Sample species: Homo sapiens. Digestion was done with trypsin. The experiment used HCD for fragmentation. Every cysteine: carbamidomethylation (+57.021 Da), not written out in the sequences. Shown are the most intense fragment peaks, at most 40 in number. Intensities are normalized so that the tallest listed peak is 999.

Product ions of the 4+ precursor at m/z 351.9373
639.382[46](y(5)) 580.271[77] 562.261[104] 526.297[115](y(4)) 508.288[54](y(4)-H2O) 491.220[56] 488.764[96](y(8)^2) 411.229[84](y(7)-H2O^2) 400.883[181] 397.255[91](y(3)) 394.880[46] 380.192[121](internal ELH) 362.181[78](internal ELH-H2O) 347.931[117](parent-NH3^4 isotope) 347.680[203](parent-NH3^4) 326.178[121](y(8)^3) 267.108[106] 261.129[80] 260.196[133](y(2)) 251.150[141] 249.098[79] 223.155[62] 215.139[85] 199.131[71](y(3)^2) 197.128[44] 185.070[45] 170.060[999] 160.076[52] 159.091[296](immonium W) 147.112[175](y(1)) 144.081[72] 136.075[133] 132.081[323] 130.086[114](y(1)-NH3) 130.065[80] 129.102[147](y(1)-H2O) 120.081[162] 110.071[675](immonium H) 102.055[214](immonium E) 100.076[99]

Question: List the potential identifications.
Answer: WELHEALEHLK (prob. 99%)

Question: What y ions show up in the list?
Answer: y1, y2, y3, y4, y5 and y8.

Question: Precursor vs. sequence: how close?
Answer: From the calculated m/z, 351.9372, an error of +0.2 ppm follows.